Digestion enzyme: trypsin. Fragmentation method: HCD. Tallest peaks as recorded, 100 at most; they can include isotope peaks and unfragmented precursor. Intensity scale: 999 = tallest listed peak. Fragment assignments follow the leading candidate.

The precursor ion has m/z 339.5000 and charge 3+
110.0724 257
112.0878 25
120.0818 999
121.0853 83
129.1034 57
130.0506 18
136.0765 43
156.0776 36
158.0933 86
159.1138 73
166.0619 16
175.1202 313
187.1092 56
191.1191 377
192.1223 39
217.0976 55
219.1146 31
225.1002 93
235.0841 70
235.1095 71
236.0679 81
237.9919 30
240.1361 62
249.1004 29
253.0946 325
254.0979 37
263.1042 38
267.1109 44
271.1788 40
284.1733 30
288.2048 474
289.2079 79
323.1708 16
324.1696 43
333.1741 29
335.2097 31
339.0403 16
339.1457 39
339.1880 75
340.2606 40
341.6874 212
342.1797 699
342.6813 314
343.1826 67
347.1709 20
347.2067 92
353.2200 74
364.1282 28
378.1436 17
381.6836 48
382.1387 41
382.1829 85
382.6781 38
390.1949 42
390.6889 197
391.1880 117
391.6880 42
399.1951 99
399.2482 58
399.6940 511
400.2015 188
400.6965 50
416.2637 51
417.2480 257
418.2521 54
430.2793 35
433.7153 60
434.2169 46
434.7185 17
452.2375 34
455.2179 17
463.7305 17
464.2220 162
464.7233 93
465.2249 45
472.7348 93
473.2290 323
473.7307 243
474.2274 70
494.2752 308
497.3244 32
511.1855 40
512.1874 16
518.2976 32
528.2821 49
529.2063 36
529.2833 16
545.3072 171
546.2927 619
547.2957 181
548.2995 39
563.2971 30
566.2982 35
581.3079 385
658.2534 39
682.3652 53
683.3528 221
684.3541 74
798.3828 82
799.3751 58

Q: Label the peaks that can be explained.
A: 120.0818 immonium F; 342.1797 y5^2+; 546.2927 y4; 399.6940 y6^2+; 288.2048 y2; 191.1191 a2; 253.0946 int. DH; 473.2290 y7^2+; 342.6813 y5^2+ M+1; 175.1202 y1; 110.0724 immonium H; 417.2480 y3; 473.7307 y7^2+ M+1; 683.3528 y5; 390.6889 y6-H2O^2+; 547.2957 y4 M+1; 464.2220 y7-H2O^2+; 391.1880 y6-H2O^2+ M+1; 464.7233 y7-H2O^2+ M+1; 225.1002 int. DH-CO; 158.0933 y1-NH3; 121.0853 immonium F M+1; 798.3828 y6; 289.2079 y2 M+1; 684.3541 y5 M+1; 235.1095 int. FD-CO; 343.1826 y5^2+ M+2; 418.2521 y3 M+1; 528.2821 y4-H2O; 465.2249 y7-H2O^2+ M+2; 267.1109 int. HE; 391.6880 y6-H2O^2+ M+2; 382.1387 int. DHE; 511.1855 int. DHEQ[Deamidated]; 271.1788 y2-NH3; 192.1223 a2 M+1; 548.2995 y4 M+2; 263.1042 int. FD; 254.0979 int. DH M+1; 529.2063 int. FDHE; 219.1146 b2; 333.1741 y5-H2O^2+; 249.1004 int. HE-H2O; 364.1282 int. DHE-H2O; 112.0878 immonium R-NH3; 512.1874 int. DHEQ[Deamidated] M+1; 529.2833 y4-H2O M+1

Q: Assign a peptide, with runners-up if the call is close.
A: AFDHEQ[Deamidated]LR (99%)

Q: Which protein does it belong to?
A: Protocadherin gamma-B1 (PCDHGB1, Q9Y5G3), residues 515 to 522; it is shared, with other genes numbering 5.

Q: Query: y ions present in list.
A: y1, y2, y3, y4, y5, y6 and y7.